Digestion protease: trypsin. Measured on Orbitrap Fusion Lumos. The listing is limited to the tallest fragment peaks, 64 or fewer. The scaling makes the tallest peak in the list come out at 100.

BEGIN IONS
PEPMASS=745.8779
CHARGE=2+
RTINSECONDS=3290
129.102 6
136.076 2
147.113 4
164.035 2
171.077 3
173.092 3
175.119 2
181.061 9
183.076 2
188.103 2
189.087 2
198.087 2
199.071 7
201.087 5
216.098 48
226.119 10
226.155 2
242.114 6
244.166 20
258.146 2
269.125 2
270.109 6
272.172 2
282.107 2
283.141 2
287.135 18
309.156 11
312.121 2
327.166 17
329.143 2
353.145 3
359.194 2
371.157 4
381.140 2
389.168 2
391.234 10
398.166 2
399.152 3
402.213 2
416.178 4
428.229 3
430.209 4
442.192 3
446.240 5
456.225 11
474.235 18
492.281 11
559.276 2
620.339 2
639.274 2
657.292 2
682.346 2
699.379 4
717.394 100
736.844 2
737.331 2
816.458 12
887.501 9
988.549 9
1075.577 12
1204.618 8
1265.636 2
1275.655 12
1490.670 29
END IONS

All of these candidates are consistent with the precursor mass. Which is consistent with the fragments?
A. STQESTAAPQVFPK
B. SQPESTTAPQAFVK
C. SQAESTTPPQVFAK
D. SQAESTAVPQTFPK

Choice D (SQAESTAVPQTFPK).

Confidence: 99%
Matched peaks:
y1-H2O 129.102
y1 147.113
internal ST-H2O 171.077
internal TA 173.092
internal AE-H2O 183.076
a2 188.103
internal ST 189.087
b2-H2O 198.087
b2-NH3 199.071
internal AE 201.087
b2 216.098
internal PQ 226.119
y2-H2O 226.155
y2 244.166
b3-H2O 269.125
b3-NH3 270.109
b3 287.135
internal PQT-H2O 309.156
internal PQT 327.166
internal QAE 329.143
internal STAV 359.194
internal AEST 389.168
y3 391.234
b4-H2O 398.166
b4-NH3 399.152
b4 416.178
internal PQTF 474.235
y4 492.281
y5 620.339
y6-H2O 699.379
y6 717.394
y7 816.458
y8 887.501
y9 988.549
y10 1075.577
y11 1204.618
y12 1275.655